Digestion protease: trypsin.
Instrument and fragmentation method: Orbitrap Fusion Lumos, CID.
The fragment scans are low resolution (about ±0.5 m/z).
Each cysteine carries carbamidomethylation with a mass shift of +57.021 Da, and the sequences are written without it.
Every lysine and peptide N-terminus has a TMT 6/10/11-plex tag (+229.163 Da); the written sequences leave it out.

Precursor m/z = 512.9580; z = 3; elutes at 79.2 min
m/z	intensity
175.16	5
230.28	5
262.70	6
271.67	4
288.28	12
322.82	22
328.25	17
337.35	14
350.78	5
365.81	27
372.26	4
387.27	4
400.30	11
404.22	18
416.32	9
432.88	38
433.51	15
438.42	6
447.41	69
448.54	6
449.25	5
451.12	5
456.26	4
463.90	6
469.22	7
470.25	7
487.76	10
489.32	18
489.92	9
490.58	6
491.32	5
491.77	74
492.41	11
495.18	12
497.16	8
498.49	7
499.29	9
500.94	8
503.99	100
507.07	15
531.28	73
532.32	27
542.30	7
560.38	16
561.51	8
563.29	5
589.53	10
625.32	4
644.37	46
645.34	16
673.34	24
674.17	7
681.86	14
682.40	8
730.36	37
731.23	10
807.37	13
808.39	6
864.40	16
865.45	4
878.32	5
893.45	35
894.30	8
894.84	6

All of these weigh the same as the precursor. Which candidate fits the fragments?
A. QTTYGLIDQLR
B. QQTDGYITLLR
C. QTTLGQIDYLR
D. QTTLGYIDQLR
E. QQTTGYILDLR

D. Ion types: b and y; matched: 9 for A, 2 for B, 11 for C, 15 for D and 2 for E.

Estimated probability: 0.99
Fragment ions: 175.16 -> y1 | 288.28 -> y2 | 322.82 -> y5++ | 337.35 -> b4++ | 365.81 -> b5++ | 404.22 -> y6++ | 416.32 -> y3 | 432.88 -> y7++ | 447.41 -> b6++ | 489.32 -> y8++ | 503.99 -> b7++ | 507.07 -> p-H2O+++ | 531.28 -> y4 | 542.30 -> b3-H2O | 560.38 -> b3 | 625.32 -> b9++ | 644.37 -> y5 | 645.34 -> y5 isotope | 673.34 -> b4 | 674.17 -> b4 isotope | 681.86 -> b10++ | 730.36 -> b5 | 731.23 -> b5 isotope | 807.37 -> y6 | 808.39 -> y6 isotope | 864.40 -> y7 | 865.45 -> y7 isotope | 893.45 -> b6 | 894.30 -> b6 isotope